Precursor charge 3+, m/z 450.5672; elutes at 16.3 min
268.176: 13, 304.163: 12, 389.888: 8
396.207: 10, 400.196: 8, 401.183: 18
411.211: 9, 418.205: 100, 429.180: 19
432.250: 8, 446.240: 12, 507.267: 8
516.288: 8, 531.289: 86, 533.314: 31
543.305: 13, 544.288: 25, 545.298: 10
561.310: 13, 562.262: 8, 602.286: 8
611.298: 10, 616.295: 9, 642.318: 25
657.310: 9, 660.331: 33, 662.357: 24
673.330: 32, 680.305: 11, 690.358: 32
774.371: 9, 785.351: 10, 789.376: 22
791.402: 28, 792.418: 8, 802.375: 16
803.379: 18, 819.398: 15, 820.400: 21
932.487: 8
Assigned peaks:
- y3, 418.205
- y4, 531.289
- y5, 660.331
- b5-NH3, 673.330
- b5, 690.358
- a6, 791.402
- y5-H2O, 642.318
- b4-NH3, 544.288
- y6, 789.376
- y3-NH3, 401.183
- b6-NH3, 802.375
- b6, 819.398
- b4, 561.310
- b2-NH3, 268.176
- b4-H2O, 543.305
- y2, 304.163
- y9²⁺, 611.298
- y9-H2O²⁺, 602.286
- int RFEE, 562.262
- y3-H2O, 400.196
- b7, 932.487
Proposed peptide: KRFEEELNER, probability 99%
Modifications: none | Monoisotopic mass: 1348.6735 Da | Error: +4.6 ppm | Matched intensity: 68% | Backbone bonds with an ion: 6 of 9 | Protein match: Adenylate cyclase type 2 (ADCY2, Q08462) | Residues: 547-556 | Precursor neutral mass: 1348.680 Da | Order not fixed by the main ion series: R2-E4, E9-R10

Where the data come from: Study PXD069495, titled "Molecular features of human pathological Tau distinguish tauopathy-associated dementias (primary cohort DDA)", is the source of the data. The origin of the sample is Homo sapiens. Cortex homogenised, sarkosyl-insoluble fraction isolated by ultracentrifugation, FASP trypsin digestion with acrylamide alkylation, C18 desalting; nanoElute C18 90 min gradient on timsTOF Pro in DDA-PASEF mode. Conditions of this sample: material: cerebral cortex; clinical group: Alzheimer disease; extract: sarkosyl-insoluble fraction. Proteolytic enzyme: trypsin. Data acquired on timsTOF Pro.